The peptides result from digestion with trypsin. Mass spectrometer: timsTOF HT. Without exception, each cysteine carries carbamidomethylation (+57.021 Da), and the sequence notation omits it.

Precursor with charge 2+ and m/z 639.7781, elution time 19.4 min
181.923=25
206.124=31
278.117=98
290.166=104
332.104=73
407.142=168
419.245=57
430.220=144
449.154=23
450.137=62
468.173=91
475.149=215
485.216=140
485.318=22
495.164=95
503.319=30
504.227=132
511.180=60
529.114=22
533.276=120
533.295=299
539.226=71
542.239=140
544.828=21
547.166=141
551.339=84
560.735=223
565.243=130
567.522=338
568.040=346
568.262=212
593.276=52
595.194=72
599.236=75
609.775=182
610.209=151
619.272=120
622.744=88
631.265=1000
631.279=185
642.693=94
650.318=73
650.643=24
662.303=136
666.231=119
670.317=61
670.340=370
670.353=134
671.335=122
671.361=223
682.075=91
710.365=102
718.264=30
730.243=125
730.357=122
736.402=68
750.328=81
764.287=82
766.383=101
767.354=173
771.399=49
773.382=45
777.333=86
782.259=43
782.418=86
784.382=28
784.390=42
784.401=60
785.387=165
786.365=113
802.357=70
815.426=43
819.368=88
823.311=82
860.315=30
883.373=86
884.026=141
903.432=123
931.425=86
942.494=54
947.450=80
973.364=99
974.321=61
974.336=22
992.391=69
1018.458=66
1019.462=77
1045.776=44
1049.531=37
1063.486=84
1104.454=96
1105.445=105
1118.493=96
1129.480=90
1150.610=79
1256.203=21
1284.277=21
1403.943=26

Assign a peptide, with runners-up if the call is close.
- CGNYNHNMIR, probability 0.99

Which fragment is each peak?
y_3 419.245
y_4 533.295
y_5 670.340
y_6 784.390
y_7 947.450
b_3 332.104
b_4 495.164
b_7 860.315
b_9 1104.454
y_6-NH3 767.354
b_8-NH3 974.321
p-NH3^2+ 631.265

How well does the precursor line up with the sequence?
Calculated m/z 639.7770 implies an error of +1.8 ppm.